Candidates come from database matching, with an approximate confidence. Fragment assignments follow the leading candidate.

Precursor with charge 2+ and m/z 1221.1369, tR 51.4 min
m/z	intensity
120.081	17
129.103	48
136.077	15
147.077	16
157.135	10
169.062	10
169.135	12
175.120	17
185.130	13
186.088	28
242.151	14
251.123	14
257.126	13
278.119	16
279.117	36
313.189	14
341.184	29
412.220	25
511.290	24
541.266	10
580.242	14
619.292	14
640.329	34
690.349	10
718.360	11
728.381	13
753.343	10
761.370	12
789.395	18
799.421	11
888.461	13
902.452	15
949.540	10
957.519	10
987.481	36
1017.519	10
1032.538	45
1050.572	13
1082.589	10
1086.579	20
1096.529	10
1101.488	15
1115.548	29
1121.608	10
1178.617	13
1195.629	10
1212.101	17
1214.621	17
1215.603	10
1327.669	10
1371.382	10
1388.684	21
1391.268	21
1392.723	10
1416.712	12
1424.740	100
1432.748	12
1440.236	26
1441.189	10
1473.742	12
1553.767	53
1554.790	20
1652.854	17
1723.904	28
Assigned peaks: 175.120 y(1), 728.381 y(6), 799.421 y(7), 987.481 y(9), 1115.548 y(10), 1214.621 y(11), 1327.669 y(12), 1424.740 y(13), 1553.767 y(14), 1652.854 y(15), 1723.904 y(16), 1032.538 y(20)^2, 279.117 b(2), 619.292 b(6), 718.360 b(7), 789.395 b(8), 888.461 b(9), 1017.519 b(10), 1096.529 b(11)-H2O, 251.123 a(2), 1212.101 prec-H2O^2, 186.088 internal QG, 341.184 internal VPSG, 412.220 internal PSGVA, 511.290 internal PSGVAV, 120.081 imm. F, 136.077 imm. Y
Matches:
- FMVPSGVAVEPLVQGMAGFVYSR - 0.90
Formula: C112H173N27O30S2; Monoisotopic mass: 2440.2283 Da; Backbone bonds with an ion: 14 of 22; Source protein: dUTP diphosphatase (dut, Q729K2); Position in protein: 50-72; Neutral mass: 2440.259 Da; Residues the ladder does not order: F1-M2, P4-G6, G15-M16, G18-S22

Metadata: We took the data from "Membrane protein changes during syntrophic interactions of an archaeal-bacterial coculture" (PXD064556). Organisms in this study: Nitratidesulfovibrio vulgaris str. Hildenborough and Methanococcus maripaludis S2. For digestion, trypsin was used. Acquisition: HCD on Orbitrap Exploris 480.